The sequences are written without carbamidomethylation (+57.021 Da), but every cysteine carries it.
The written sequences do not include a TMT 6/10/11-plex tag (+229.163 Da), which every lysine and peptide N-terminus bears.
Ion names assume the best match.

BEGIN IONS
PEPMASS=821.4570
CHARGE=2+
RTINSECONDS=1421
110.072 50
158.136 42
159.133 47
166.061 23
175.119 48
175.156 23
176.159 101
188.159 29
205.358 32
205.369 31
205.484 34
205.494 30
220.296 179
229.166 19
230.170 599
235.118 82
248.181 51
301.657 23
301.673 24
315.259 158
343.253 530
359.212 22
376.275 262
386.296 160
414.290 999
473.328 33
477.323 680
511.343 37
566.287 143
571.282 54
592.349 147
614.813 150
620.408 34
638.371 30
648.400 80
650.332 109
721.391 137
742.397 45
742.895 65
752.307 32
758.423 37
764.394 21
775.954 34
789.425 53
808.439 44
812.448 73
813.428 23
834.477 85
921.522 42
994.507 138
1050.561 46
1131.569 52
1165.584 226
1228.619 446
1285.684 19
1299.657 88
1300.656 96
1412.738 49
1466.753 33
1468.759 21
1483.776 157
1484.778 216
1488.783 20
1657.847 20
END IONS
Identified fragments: y1 +K at 376.28, y2 +T at 477.32, y3 +D at 592.35, y4 +E at 721.39, y5 +I at 834.48, y6 +C at 994.51, y7 +H at 1131.57, y7++ at 566.29, y8 +P at 1228.62, y8++ at 614.81, y9 +A at 1299.66, y9++ at 650.33, b1 +L at 343.25, b2 +A at 414.29, b3 +P at 511.34, b4 +H at 648.40, b5 +C at 808.44, b6 +I at 921.52, b7 +E at 1050.56, b8 +D at 1165.58, a1 at 315.26, a2 at 386.30, a4 at 620.41, p-H2O++ at 812.45, internal-PH at 235.12, internal-PHCIED at 752.31, imm. H at 110.07, whole tag at 230.17, y9 13C at 1300.66
Peptide: LAPHCIEDTK - confident
Modified residues: only the fixed ones | Elemental formula: C66[13C]8H122N16[15N]2O21S | Theoretical neutral mass: 1640.8962 Da | Matched intensity: 77% | Bond coverage: 9 of 9 | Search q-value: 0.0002 | Precursor neutral mass: 1640.899 Da | Order not shown by the fragments: none

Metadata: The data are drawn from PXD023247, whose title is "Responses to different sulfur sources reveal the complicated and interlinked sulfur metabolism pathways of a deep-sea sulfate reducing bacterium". Sample: Oceanidesulfovibrio marinus. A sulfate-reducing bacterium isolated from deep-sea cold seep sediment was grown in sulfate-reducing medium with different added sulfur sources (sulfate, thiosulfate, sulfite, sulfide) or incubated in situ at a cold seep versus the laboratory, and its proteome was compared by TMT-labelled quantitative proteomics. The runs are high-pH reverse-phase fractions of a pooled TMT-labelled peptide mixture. The sample: run type: fraction series; strain: CS1; material: cells. The digestion used trypsin. Tandem mass spectra were obtained on Q Exactive Plus by means of HCD fragmentation.